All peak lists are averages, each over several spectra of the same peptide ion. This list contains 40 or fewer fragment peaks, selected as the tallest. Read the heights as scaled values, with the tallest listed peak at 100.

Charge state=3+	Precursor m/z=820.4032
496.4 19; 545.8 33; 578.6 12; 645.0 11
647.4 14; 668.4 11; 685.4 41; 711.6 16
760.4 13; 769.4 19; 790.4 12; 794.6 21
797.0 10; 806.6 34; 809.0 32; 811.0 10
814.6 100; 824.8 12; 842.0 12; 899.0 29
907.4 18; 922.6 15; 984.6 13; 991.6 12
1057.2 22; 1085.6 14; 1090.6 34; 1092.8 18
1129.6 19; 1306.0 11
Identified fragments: precursor-H2O+++ at 814.6 | b12++ at 685.4 | y11+ at 1090.6 | b7+ at 806.6 | y11++ at 545.8 | y8+ at 794.6 | b9++ at 496.4 | b14++ at 769.4 | b16++ at 907.4 | y9+ at 922.6 | y7+ at 647.4 | b14-H2O++ at 760.4 | b9+ at 991.6
First choice: HAINQEINAYNTPAQFGLEGSGK - 90%
Mods: none
Chemical formula: C107H163N31O36
Monoisotopic mass: 2458.1877 Da
Matched intensity: 59%
Cleavages seen: 6 of 22
Residues whose order the peaks leave open: H1-I7, N8-A9, Y10-T12, P13-A14, G17-K23

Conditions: The biological material was derived from Danio rerio. MS2 fragmentation method: CID. Fragment tolerance: 0.5 m/z.